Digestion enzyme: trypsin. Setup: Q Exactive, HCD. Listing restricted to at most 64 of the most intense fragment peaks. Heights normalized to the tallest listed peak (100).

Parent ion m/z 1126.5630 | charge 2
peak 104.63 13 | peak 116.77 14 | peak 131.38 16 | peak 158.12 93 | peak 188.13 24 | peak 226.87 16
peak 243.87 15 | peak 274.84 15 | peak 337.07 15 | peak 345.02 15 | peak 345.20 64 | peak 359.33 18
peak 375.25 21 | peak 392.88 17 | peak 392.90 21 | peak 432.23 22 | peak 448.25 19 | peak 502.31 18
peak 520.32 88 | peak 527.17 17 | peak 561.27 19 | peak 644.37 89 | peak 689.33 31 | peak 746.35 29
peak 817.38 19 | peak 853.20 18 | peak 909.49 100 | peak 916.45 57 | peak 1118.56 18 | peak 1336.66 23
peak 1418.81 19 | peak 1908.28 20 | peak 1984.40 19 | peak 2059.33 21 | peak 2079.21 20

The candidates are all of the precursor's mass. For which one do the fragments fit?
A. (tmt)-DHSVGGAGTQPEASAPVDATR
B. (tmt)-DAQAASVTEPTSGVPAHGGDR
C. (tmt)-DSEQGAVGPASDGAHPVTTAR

Candidate C: (tmt)-DSEQGAVGPASDGAHPVTTAR. The matched b and y ions number 1 for A, 1 for B and 11 for C.

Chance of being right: 0.99
Peak labels:
* 345.20 = b(1)
* 432.23 = b(2)
* 448.25 = y(4)
* 561.27 = b(3)
* 644.37 = y(6)
* 689.33 = b(4)
* 746.35 = b(5)
* 817.38 = b(6)
* 909.49 = y(9)
* 916.45 = b(7)
* 1336.66 = y(14)